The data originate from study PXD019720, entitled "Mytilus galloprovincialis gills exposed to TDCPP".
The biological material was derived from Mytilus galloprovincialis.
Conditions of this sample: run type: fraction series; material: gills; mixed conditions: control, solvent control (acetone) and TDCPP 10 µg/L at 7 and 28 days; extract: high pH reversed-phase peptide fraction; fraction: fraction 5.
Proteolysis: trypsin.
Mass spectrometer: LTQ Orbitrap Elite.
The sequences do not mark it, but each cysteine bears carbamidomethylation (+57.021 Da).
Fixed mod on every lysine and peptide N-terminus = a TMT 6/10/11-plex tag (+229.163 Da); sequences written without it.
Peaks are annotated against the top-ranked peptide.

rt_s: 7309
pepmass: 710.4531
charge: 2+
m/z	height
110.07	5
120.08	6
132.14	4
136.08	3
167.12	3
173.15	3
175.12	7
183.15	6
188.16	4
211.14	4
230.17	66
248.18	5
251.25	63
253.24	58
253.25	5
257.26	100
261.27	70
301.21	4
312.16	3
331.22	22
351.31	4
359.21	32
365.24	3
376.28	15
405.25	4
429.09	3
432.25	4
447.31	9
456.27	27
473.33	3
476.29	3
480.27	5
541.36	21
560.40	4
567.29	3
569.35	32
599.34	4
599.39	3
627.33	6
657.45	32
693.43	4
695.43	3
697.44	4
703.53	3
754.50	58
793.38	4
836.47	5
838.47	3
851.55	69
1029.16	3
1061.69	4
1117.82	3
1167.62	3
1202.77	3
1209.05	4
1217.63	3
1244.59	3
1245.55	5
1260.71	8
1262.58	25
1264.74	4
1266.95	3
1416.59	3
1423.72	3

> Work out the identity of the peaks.
376.28 -> y(1) +K; 447.31 -> y(2) +A; 560.40 -> y(3) +L; 657.45 -> y(4) +P; 754.50 -> y(5) +P; 851.55 -> y(6) +P; 1061.69 -> y(8) +PL; 359.21 -> b(1) +E; 456.27 -> b(2) +P; 569.35 -> b(3) +L; 331.22 -> a(1); 541.36 -> a(3); 405.25 -> int PLPP; 476.29 -> int PPPLA; 230.17 -> whole tag

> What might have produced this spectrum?
EPLPPPLAK, high, 99%

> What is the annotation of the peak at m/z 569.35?
What appears at m/z 569.35 is b(3), namely the first 3 residues (EPL), charge 1+.

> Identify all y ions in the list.
y1, y2, y3, y4, y5, y6 and y8.

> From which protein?
Uncharacterized protein (MGAL_10B045587, A0A8B6D2K8), residues 42 to 50.